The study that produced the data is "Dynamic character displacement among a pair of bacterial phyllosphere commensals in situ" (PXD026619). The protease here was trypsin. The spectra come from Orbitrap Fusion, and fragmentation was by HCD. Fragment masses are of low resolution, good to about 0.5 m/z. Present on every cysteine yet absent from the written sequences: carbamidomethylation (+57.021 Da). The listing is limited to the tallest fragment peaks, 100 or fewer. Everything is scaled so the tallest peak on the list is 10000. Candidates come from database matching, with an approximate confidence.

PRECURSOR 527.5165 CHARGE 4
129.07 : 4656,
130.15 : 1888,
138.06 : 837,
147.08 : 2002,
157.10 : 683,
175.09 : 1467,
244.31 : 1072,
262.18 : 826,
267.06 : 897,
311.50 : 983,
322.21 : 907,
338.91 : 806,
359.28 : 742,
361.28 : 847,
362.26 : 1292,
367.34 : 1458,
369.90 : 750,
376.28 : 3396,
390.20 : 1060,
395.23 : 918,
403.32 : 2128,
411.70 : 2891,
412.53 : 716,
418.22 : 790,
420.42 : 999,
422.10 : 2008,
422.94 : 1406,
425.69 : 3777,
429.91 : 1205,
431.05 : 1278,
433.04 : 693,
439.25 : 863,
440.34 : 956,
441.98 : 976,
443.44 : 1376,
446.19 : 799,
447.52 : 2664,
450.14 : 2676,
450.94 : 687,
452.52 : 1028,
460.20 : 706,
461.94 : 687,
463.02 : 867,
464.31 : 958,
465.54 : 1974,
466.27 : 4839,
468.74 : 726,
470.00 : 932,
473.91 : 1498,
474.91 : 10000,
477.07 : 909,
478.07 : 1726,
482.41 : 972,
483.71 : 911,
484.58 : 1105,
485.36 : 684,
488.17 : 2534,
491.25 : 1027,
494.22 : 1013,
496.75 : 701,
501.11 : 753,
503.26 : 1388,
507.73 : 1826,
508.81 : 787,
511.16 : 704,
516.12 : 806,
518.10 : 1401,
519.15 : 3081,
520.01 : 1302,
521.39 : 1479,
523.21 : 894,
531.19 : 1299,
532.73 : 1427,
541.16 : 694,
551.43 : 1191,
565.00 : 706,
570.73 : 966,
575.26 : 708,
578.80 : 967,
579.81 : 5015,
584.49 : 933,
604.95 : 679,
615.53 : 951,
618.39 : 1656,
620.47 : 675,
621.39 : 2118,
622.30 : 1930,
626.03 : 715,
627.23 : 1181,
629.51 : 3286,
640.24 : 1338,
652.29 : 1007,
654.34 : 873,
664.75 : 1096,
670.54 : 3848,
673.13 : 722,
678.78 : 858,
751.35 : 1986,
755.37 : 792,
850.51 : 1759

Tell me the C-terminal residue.
Lysine, i.e. K.

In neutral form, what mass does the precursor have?
2106.037 Da [(m/z − 1.00728) × 4].

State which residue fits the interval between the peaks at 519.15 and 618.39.
Taking the difference yields 99.24, in agreement with valine (V), residue mass 99.07.

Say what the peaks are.
y1 at 147.08, y2 at 262.18, y3 at 361.28, y5 at 519.15, y6 at 618.39, y7 at 755.37, y10(2+) at 507.73, y11(2+) at 551.43, y12(2+) at 579.81, y13(2+) at 629.51, y14(2+) at 678.78, b4 at 494.22, b6 at 751.35, b6(2+) at 376.28, b7 at 850.51, b7(2+) at 425.69, b11(2+) at 604.95, y1-H2O at 129.07, a4 or b8-H2O(2+) at 466.27, y5+i at 520.01

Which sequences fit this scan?
VKEHQEVVGSDGSHVGTVDK
Confidence: very strong

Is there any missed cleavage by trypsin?
Yes, 1; the enzyme did not cut after K2.

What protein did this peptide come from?
DUF2171 domain-containing protein (N4G62_07690, A0ABU5LPN5, Sphingomonas sanguinis), residues 281 to 300; number of other genes with the same peptide: 4.

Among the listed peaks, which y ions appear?
y1, y2, y3, y5, y6, y7, y10, y11, y12, y13 and y14.

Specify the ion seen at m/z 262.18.
m/z 262.18, ion y2, the last 2 residues (DK), charge 1+.